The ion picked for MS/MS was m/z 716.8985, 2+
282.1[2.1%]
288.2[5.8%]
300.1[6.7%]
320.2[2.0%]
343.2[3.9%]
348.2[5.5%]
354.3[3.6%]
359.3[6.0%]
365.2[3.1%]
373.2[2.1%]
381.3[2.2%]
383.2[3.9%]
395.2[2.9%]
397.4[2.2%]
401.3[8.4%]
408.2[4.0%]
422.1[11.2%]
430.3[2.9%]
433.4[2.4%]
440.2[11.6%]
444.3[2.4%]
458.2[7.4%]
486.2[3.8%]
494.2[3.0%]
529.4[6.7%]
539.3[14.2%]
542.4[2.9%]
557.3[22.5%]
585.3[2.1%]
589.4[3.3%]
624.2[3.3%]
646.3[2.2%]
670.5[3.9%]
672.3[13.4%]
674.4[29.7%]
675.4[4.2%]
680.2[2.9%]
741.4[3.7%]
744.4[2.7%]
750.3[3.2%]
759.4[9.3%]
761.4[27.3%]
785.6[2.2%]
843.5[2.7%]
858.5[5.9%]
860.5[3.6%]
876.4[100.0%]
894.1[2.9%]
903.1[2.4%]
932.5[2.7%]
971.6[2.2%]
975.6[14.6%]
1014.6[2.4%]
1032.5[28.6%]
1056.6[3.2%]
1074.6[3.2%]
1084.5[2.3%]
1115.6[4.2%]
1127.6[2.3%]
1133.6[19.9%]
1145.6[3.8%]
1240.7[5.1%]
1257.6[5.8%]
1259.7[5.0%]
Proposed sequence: SVITGVDSPFAAIR (99%)
Chemical formula: C64H105N17O20
Precursor mass error: +7.2 ppm
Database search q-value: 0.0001
Stretches of unproven order: S1-I3, P9-A11, I13-R14
Marked peaks: y2 288.2, y3 359.3, y6 674.4, y7 761.4, y7++ 381.3, y8 876.4, y9 975.6, y10 1032.5, y11 1133.6, b3 300.1, b4 401.3, b5 458.2, b6 557.3, b7 672.3, b8 759.4, b11 1074.6, b12 1145.6, y7-NH3 744.4, y8-H2O 858.5, y10-H2O 1014.6, y11-H2O 1115.6, b4-H2O 383.2, b5-H2O 440.2, b6-H2O 539.3, b8-H2O 741.4, b11-H2O 1056.6, b12-H2O 1127.6, b13-H2O 1240.7, a4 373.2, a6 529.4, y6 isotope 675.4

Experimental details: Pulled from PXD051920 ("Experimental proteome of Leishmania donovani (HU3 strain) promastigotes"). The biological source of the sample is Leishmania donovani. Conditions of this sample: strain: HU3; material: promastigote cells; time: mid-logarithmic growth phase; medium: RPMI with 10% fetal bovine serum and hemin. Enzymatic digestion was performed using trypsin. Spectrometer: LTQ Orbitrap Velos. Fragment m/z values are accurate only to about 0.5.